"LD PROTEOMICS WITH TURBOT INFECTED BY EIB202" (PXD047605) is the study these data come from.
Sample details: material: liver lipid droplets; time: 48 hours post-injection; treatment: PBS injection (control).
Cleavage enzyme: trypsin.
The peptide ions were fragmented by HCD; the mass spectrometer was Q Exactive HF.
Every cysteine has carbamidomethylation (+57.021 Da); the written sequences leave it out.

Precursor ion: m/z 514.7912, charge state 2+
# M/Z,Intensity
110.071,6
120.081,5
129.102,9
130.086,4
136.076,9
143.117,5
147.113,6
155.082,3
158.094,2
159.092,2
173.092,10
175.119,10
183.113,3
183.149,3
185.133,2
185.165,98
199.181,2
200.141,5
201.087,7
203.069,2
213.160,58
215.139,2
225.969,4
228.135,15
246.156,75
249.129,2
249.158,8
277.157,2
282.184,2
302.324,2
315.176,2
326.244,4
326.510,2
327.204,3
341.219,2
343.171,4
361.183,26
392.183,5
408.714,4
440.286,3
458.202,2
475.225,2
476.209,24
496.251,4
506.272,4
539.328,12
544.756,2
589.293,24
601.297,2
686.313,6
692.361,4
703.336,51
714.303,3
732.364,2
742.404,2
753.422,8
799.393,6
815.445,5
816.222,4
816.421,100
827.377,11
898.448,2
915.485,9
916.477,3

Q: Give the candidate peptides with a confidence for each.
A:
1. LVLNIDN[Deamidated]AR [99%]

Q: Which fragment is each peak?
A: 158.094 (y(1)-NH3), 175.119 (y(1)), 185.165 (a(2)), 200.141 (int(LN-CO)), 213.160 (b(2)), 228.135 (int(LN)), 246.156 (y(2)), 326.244 (b(3)), 327.204 (int(VLN)), 341.219 (int(LNI)), 343.171 (y(3)-H2O), 361.183 (y(3)), 408.714 (y(7)++), 440.286 (b(4)), 458.202 (y(4)-H2O), 476.209 (y(4)), 506.272 (parent-NH3++), 589.293 (y(5)), 686.313 (y(6)-NH3), 703.336 (y(6)), 799.393 (y(7)-NH3), 816.421 (y(7)), 915.485 (y(8))